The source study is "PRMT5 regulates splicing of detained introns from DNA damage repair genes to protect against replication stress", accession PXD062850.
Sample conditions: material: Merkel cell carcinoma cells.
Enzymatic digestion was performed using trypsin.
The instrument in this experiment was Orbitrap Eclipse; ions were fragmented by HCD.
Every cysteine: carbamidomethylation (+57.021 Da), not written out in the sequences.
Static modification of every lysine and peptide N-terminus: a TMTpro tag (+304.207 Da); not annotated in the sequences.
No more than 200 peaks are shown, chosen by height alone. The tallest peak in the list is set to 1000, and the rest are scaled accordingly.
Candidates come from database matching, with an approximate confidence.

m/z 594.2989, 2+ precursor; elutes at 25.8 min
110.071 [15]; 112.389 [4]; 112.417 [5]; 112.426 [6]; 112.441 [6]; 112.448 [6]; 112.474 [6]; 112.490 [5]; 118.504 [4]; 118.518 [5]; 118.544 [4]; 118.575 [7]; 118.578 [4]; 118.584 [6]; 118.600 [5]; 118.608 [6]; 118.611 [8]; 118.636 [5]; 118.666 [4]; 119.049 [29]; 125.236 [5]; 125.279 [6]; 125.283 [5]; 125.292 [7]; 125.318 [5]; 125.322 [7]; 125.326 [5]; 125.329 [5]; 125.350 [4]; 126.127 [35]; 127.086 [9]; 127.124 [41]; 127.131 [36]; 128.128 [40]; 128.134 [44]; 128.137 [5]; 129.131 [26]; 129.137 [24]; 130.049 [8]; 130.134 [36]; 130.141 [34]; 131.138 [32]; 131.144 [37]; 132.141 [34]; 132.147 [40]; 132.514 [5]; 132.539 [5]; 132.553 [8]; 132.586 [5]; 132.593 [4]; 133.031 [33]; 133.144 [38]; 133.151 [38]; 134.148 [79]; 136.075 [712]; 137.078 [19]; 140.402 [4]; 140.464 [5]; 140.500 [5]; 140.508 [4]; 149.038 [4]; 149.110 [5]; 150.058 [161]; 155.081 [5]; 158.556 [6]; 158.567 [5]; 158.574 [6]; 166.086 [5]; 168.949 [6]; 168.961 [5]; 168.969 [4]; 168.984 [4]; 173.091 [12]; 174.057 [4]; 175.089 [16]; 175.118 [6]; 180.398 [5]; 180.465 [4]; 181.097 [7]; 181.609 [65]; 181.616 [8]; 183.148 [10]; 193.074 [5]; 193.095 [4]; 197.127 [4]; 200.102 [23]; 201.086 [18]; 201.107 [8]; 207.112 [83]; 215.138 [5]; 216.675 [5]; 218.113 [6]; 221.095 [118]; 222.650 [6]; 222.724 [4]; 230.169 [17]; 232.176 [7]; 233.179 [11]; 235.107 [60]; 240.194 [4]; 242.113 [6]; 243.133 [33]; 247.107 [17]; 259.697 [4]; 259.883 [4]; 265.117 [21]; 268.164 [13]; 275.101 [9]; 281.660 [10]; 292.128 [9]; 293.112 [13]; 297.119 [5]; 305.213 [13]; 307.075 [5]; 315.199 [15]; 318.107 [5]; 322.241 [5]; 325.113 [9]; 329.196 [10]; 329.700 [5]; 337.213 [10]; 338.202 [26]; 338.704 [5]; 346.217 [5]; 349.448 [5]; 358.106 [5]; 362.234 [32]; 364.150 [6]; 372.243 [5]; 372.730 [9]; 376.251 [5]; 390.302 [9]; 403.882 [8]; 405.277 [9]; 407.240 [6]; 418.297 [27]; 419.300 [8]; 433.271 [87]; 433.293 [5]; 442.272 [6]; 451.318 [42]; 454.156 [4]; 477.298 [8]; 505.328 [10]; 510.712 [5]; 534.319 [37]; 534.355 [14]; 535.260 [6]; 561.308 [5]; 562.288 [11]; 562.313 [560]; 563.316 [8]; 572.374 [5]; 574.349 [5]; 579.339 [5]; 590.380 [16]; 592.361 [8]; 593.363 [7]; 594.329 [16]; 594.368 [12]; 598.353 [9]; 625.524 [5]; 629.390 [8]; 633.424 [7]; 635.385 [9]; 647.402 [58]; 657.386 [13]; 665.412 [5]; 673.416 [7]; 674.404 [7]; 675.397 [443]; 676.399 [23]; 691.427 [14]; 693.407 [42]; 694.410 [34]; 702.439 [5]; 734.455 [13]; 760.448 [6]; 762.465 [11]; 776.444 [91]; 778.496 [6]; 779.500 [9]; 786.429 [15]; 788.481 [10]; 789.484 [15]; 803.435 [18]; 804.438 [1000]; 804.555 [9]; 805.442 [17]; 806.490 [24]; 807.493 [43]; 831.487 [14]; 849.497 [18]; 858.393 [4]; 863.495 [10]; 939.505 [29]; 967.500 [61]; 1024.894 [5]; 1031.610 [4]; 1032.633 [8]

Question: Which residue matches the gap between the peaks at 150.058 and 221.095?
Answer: With a residue mass of 71.037, alanine (A) matches the gap of 71.037.

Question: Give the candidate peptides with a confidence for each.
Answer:
  GAEIEYAM: firm, 99%

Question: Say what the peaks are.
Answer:
ion	m/z
reporter ion	126.127
reporter ion	127.124
reporter ion	127.131
reporter ion	128.128
reporter ion	128.134
reporter ion	128.137
reporter ion	129.131
reporter ion	129.137
reporter ion	130.134
reporter ion	130.141
reporter ion	131.138
reporter ion	131.144
reporter ion	132.141
reporter ion	132.147
reporter ion	133.144
reporter ion	133.151
reporter ion	134.148
Imm-Y	136.075
Imm-Y isotope	137.078
y_1	150.058
int(AE-CO)	173.091
int(AE)	201.086
int(YA-CO)	207.112
int(EI-CO)	215.138
y_2	221.095
int(YA)	235.107
int(EI)	243.133
int(EY-CO)	265.117
int(EY-H2O)	275.101
int(EY)	293.112
tag ion	305.213
b_1	362.234
int(EYA)	364.150
a_2	405.277
b_2	433.271
a_3	534.319
b_3	562.313
b_3 isotope	563.316
a_4	647.402
b_4-H2O	657.386
b_4	675.397
b_4 isotope	676.399
a_5	776.444
b_5-H2O	786.429
b_5	804.438
b_5 isotope	805.442
a_6	939.505
b_6	967.500

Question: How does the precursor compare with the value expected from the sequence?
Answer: -2.7 ppm, based on a calculated m/z of 594.3005.

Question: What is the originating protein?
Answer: Myeloid-derived growth factor (MYDGF, Q969H8), residues 114 to 121.